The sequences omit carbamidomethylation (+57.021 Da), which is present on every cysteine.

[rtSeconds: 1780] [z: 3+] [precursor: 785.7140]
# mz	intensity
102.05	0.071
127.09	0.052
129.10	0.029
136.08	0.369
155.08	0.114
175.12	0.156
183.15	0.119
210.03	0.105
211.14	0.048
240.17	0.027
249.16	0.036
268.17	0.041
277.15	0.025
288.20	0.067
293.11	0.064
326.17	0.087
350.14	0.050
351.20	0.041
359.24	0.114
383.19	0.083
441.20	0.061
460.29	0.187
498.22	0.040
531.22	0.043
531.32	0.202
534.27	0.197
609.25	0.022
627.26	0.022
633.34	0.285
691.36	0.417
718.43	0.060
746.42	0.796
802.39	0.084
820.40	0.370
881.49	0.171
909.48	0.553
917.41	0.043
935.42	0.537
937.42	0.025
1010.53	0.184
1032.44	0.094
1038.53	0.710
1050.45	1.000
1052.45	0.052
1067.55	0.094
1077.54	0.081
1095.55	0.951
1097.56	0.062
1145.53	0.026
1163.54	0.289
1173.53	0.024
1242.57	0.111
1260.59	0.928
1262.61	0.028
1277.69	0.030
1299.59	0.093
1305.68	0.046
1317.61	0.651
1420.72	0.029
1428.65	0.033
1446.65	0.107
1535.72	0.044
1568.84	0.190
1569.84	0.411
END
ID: YRVDVLYEGPLDDECATAIR
Chance of being right: 0.99
Modifications: only the fixed ones; Elemental formula: C102H159N27O35S; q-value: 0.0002; From protein: Eukaryotic translation elongation factor 2, putative (ACA1_220140, L8GT20); Position in protein: 349-368; Order not fixed by the main ion series: Y1-D4
Peak identities: 102.05 = immonium E, 136.08 = immonium Y, 175.12 = y1, 183.15 = int. PL-CO, 211.14 = int. PL, 249.16 = int. LY-CO, 268.17 = int. GPL, 277.15 = int. LY, 288.20 = y2, 293.11 = int. YE, 326.17 = int. PLD, 350.14 = int. YEG, 359.24 = y3, 383.19 = int. GPLD, 460.29 = y4, 531.32 = y5, 534.27 = b4, 633.34 = b5, 691.36 = y6, 718.43 = a6, 746.42 = b6, 802.39 = y7-H2O, 820.40 = y7, 881.49 = a7, 909.48 = b7, 917.41 = y8-H2O, 935.42 = y8, 1010.53 = a8, 1032.44 = y9-H2O, 1038.53 = b8, 1050.45 = y9, 1067.55 = a9, 1077.54 = b9-H2O, 1095.55 = b9, 1145.53 = y10-H2O, 1163.54 = y10, 1242.57 = y11-H2O, 1260.59 = y11, 1277.69 = a11, 1299.59 = y12-H2O, 1305.68 = b11, 1317.61 = y12, 1420.72 = b12, 1428.65 = y13-H2O, 1446.65 = y13

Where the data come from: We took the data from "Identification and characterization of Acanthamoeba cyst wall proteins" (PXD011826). Species sampled: Acanthamoeba castellanii str. Neff. Proteomic identification of cyst wall proteins of Acanthamoeba castellanii from purified mature cyst walls. Biological replicates were digested in solution or in gel with trypsin or chymotrypsin and analysed by LC-MS/MS to identify lectin families. Sample details: strain: Neff; material: purified mature cyst walls. Peptides were produced with trypsin as the protease.